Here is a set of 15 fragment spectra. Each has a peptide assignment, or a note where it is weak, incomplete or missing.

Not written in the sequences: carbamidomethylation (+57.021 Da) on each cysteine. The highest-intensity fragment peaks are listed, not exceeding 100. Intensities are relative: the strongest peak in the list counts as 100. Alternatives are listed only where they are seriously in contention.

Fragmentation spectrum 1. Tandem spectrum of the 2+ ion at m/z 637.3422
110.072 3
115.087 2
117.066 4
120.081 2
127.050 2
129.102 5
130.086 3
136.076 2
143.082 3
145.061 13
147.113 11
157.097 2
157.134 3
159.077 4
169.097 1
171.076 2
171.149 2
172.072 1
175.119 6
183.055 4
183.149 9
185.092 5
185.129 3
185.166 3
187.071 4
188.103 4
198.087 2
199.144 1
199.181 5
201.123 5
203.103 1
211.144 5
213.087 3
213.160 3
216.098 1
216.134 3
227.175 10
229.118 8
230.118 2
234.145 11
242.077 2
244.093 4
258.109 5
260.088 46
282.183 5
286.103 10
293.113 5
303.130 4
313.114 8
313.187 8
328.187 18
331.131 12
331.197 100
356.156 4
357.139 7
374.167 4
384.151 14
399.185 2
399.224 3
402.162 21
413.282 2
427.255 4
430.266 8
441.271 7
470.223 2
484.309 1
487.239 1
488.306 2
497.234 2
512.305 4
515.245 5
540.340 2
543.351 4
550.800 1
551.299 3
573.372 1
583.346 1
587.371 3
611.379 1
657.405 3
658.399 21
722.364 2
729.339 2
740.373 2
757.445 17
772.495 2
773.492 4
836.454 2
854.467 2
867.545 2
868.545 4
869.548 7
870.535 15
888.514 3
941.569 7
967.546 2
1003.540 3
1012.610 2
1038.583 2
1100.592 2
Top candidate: unidentified
Precursor neutral mass: 1272.670 Da

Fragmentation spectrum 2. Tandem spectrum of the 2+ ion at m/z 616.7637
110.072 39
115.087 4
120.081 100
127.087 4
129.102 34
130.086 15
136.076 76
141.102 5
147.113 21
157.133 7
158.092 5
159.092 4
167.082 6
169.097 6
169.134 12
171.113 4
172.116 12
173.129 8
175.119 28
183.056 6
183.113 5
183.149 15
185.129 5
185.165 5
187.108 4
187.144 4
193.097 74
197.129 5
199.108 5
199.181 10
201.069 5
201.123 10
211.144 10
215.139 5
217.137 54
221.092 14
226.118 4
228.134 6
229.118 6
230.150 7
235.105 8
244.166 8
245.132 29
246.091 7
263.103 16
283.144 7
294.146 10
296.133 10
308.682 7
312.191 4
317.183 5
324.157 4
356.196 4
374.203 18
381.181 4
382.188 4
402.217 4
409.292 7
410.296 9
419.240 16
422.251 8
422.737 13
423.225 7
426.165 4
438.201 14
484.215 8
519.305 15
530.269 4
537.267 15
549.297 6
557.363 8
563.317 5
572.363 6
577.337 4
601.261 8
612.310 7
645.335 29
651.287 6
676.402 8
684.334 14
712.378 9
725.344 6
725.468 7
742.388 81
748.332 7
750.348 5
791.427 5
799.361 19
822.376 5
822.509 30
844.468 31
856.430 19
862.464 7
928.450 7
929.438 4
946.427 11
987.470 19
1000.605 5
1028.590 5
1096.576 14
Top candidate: none found
Precursor neutral mass: 1231.513 Da

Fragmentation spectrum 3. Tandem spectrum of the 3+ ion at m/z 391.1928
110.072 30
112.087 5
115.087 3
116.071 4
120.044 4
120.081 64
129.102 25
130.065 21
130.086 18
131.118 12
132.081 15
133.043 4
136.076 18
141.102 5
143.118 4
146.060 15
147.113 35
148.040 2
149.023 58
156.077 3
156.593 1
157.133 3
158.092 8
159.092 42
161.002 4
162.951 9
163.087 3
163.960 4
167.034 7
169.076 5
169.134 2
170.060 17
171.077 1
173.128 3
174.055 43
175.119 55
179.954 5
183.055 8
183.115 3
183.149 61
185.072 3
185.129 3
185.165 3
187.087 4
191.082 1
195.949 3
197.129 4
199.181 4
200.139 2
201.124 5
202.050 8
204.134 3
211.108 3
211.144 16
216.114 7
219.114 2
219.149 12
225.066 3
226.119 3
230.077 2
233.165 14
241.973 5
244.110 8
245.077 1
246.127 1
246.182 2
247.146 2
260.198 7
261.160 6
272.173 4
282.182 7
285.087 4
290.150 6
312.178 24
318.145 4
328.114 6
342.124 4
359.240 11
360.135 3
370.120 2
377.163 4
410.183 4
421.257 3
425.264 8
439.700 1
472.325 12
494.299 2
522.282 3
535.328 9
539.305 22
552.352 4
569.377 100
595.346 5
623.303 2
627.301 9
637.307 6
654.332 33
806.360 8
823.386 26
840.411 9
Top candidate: none found
Precursor neutral mass: 1170.557 Da

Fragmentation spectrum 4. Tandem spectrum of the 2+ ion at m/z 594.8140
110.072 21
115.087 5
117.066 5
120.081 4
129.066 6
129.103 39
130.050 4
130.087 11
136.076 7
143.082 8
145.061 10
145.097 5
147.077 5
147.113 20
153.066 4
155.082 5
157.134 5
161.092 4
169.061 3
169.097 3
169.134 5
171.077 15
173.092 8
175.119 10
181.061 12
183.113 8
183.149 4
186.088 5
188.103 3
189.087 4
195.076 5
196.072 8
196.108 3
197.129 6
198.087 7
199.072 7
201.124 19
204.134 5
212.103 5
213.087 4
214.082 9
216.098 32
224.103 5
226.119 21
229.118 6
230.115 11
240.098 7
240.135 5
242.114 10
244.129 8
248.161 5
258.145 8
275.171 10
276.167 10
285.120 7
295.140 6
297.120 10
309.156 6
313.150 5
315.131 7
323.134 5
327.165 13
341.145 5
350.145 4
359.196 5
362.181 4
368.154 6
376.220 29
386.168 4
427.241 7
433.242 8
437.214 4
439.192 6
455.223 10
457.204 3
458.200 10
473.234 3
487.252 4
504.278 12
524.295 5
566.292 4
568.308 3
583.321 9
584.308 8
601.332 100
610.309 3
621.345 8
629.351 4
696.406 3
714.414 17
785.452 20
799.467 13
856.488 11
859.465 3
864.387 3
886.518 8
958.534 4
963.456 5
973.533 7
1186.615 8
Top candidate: GSSTAALPQTQK [confident]
Share of listed intensity explained: 45%
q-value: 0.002
Precursor neutral mass: 1187.613 Da
Fragment matches:
a2	117.066
y1-H2O	129.103
y1-NH3	130.087
b2	145.061
y1	147.113
b3-H2O	214.082
int(TAA-H2O)	226.119
int(TAA)	244.129
y2-NH3	258.145
y2	275.171
int(PQT-H2O)	309.156
b4-H2O	315.131
int(PQT)	327.165
y3-NH3	359.196
y3	376.220
b5-H2O	386.168
int(PQTQ)	455.223
b6-H2O	457.204
y4-NH3	487.252
y4	504.278
y5-H2O	583.321
y5-NH3	584.308
y5	601.332
y6-H2O	696.406
y6	714.414
y7	785.452
y8	856.488

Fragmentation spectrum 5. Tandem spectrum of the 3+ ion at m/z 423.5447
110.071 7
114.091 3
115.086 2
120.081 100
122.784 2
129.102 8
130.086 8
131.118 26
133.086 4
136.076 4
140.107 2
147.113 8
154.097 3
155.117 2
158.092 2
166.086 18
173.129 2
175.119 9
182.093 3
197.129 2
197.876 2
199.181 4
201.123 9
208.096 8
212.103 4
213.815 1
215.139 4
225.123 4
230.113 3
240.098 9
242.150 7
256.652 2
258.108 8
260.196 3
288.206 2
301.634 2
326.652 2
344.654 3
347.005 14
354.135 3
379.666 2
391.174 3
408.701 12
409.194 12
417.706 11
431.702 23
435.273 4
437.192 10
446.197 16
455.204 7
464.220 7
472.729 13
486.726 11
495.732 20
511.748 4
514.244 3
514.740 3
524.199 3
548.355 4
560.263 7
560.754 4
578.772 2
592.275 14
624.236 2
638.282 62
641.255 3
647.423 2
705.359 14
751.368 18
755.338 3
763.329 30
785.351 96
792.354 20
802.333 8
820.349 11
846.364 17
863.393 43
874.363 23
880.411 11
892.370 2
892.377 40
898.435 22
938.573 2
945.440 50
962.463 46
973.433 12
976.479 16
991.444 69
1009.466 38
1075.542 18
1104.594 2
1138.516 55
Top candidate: not identified
Precursor neutral mass: 1267.612 Da

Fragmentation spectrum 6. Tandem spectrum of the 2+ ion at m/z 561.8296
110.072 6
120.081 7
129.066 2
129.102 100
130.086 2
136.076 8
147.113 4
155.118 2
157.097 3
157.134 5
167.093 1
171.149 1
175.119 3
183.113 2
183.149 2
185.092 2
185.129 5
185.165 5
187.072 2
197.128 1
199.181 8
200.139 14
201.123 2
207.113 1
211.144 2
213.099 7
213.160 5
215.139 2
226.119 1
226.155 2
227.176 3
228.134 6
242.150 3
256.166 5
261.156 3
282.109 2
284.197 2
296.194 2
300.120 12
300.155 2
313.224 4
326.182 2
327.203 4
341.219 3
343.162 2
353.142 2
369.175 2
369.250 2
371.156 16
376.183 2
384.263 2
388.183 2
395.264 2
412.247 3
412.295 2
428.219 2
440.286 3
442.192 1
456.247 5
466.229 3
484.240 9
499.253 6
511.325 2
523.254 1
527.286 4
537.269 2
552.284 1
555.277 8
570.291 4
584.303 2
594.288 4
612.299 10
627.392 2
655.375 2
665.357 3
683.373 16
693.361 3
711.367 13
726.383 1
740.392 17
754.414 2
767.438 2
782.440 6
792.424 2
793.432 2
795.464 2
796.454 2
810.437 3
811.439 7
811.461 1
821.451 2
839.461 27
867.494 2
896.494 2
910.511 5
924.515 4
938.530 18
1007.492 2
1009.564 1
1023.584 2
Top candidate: IAKKDEPPPK [tentative]
Precursor neutral mass: 1121.645 Da
Fragment matches:
y1-H2O	129.102
y1-NH3	130.086
y1	147.113
a2	157.134
b2	185.129
y2-H2O	226.155
b3-NH3	296.194
b3	313.224
y3	341.219
b7	782.440
y7-H2O	792.424
y7	810.437
y8	938.530
y9	1009.564

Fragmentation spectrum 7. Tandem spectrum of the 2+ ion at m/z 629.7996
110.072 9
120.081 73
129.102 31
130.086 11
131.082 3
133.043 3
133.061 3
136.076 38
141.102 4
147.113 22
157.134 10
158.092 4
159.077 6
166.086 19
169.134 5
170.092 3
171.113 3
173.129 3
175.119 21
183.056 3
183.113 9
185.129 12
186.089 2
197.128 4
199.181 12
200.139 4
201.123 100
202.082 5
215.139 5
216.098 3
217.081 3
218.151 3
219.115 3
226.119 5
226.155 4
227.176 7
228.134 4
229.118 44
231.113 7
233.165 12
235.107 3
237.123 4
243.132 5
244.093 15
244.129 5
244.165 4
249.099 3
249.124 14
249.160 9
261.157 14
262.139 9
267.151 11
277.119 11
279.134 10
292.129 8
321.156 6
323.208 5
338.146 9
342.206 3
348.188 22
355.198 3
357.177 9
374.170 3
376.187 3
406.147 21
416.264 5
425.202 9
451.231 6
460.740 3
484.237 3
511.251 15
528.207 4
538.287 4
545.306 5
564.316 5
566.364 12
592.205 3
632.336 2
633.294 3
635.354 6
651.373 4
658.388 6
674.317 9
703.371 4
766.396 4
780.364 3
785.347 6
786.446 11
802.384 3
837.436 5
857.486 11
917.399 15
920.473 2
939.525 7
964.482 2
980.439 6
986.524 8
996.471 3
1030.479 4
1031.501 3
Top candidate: DLLDQYYSNK [confident]
Share of listed intensity explained: 39%
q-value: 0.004
Precursor neutral mass: 1257.585 Da
Fragment matches:
y1-H2O	129.102
y1-NH3	130.086
immonium Y	136.076
y1	147.113
a2	201.123
b2	229.118
y2-NH3	244.129
y2	261.157
b3	342.206
y3	348.188
int(LDQ)	357.177
y4	511.251
int(YYSN)	528.207
y5	674.317
y6-NH3	785.347
y6	802.384
y7	917.399
b8-H2O	980.439
y8	1030.479

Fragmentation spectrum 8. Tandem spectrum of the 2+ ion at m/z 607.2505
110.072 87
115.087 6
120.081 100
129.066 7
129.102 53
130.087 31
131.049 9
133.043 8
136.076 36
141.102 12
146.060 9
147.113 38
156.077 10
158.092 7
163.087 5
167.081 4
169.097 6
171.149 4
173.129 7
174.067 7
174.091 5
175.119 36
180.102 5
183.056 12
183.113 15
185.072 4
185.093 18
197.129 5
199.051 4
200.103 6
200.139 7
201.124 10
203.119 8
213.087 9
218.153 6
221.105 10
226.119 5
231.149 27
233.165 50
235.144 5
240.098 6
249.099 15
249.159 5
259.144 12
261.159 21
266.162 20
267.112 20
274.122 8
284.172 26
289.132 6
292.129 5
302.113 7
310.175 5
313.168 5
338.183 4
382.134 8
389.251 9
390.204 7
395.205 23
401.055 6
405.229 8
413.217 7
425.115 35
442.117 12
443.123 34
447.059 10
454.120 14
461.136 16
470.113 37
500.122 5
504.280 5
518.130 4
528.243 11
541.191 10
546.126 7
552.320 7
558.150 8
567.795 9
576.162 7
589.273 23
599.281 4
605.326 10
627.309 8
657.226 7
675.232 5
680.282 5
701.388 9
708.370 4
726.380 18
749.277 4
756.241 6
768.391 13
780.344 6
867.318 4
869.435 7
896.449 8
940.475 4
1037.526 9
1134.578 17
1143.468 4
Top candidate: no peptide assigned
Precursor neutral mass: 1212.486 Da

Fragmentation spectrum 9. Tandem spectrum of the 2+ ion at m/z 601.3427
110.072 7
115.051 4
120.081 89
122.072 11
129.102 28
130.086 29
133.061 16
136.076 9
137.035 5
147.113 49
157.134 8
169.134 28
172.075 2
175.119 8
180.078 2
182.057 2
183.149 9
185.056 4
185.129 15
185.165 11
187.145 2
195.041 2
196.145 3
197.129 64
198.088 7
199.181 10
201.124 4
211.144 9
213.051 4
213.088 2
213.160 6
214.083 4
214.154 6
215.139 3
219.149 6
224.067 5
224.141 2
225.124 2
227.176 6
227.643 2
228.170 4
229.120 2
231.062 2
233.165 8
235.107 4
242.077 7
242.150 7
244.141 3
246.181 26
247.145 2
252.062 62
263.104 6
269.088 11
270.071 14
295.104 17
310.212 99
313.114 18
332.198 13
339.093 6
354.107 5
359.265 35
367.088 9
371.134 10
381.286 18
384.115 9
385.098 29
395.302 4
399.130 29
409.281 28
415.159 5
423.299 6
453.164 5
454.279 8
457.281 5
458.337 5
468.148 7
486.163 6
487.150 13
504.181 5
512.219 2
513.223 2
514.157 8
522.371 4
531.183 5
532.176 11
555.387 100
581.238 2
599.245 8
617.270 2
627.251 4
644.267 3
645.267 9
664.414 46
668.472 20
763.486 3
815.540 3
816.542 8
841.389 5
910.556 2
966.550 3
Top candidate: unassigned
Precursor neutral mass: 1200.671 Da

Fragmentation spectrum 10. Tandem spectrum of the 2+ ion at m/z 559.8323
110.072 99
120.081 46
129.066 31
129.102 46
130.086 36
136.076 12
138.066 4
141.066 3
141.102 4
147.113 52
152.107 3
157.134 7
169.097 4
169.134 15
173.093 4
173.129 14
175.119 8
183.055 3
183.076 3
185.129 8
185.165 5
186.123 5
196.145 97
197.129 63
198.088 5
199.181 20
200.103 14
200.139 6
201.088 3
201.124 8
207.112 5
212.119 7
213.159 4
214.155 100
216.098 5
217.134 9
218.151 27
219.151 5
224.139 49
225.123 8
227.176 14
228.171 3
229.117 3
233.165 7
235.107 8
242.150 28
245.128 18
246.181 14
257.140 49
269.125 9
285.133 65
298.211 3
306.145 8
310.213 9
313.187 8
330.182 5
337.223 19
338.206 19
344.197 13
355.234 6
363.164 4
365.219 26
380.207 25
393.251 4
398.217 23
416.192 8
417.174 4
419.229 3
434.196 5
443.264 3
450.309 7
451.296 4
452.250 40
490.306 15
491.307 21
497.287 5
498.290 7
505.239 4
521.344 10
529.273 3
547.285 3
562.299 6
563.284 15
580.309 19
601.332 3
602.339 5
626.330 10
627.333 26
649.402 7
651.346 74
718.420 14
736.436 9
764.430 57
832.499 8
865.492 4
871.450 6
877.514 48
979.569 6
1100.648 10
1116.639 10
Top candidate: no reliable match
Precursor neutral mass: 1117.650 Da

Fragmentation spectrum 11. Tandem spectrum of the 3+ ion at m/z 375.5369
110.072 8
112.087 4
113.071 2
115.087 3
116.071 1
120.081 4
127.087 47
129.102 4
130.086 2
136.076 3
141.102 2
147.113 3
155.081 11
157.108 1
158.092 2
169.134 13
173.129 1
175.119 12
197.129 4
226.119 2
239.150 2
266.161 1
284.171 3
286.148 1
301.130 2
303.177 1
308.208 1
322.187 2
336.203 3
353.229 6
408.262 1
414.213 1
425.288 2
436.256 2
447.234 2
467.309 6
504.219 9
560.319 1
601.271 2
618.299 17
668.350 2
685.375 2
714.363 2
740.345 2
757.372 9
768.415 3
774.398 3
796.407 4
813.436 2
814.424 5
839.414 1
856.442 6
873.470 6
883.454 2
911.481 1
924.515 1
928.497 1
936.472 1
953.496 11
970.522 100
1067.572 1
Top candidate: no reliable match
Precursor neutral mass: 1123.589 Da

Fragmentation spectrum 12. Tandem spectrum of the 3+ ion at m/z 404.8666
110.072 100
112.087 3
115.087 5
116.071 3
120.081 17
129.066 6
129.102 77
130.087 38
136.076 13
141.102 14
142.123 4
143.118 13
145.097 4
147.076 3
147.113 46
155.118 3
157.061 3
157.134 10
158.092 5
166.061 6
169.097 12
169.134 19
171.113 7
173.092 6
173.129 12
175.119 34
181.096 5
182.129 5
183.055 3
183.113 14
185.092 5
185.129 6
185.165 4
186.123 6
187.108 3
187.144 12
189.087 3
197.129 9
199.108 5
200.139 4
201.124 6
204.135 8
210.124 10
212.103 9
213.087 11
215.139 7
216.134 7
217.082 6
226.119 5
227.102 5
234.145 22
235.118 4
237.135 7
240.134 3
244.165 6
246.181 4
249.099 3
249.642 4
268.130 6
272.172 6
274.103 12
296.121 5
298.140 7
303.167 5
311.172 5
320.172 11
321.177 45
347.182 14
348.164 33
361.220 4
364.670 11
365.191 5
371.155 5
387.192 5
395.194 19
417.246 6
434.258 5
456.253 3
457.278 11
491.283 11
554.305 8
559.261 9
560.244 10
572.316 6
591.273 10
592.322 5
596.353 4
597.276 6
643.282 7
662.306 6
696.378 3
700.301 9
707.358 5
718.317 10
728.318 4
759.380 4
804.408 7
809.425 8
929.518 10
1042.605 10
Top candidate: not identified
Precursor neutral mass: 1211.578 Da

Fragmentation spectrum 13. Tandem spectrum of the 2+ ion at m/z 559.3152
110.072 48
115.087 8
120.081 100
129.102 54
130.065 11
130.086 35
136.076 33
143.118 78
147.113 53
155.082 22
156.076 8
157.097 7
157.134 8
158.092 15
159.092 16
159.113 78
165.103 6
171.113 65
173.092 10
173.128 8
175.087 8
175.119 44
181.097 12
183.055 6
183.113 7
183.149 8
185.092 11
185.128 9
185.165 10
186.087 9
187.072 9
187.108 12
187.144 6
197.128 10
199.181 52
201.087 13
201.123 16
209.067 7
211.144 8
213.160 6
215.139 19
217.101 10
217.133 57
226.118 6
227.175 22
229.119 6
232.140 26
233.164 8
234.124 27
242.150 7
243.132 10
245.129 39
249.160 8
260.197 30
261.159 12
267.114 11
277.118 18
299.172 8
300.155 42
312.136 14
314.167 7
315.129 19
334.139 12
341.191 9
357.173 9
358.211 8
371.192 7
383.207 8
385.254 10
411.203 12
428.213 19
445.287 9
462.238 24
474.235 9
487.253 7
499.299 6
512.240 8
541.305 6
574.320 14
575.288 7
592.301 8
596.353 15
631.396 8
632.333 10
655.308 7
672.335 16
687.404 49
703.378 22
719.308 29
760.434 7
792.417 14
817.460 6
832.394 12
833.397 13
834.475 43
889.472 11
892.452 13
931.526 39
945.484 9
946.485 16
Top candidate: no reliable match
Precursor neutral mass: 1116.616 Da

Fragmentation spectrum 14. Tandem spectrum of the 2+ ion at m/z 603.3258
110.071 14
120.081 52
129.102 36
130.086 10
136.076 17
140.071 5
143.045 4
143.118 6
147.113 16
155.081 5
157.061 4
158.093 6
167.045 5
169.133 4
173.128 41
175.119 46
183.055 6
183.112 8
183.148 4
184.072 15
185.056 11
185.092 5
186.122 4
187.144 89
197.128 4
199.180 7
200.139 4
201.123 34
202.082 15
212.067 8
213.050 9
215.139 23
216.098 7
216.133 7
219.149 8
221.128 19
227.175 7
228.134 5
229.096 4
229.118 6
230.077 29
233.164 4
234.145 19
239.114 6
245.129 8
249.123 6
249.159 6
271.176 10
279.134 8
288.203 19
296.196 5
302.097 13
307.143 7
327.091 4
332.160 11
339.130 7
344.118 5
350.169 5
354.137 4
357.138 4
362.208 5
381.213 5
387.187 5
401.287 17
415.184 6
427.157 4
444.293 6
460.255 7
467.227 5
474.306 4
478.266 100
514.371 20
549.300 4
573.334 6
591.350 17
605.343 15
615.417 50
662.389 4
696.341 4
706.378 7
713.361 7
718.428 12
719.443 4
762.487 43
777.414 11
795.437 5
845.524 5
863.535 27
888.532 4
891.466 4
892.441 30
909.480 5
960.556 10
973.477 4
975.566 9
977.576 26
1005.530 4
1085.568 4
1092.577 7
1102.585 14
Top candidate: no reliable match
Precursor neutral mass: 1204.637 Da

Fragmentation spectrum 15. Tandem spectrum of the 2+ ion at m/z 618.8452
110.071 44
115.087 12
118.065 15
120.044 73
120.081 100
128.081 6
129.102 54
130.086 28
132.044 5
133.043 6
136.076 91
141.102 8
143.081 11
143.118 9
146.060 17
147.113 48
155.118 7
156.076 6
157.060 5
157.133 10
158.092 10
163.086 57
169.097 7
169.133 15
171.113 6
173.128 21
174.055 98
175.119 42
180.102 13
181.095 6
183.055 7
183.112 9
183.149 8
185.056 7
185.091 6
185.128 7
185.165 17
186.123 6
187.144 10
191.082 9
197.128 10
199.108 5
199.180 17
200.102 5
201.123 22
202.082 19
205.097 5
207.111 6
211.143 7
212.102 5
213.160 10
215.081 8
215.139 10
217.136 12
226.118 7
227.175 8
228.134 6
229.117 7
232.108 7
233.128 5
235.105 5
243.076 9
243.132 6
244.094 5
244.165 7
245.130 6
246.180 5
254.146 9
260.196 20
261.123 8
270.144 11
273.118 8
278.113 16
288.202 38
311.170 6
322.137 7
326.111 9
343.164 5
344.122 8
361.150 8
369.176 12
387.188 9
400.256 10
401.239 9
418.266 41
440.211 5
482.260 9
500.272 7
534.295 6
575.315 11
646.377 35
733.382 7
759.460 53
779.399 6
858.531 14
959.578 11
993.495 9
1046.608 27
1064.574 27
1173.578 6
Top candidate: no peptide assigned
Precursor neutral mass: 1235.676 Da

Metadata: The study covers Spodoptera frugiperda and Trichoplusia ni. Proteins were proteolysed with trypsin. The software merged each recognised isotope cluster into one peak at charge 1.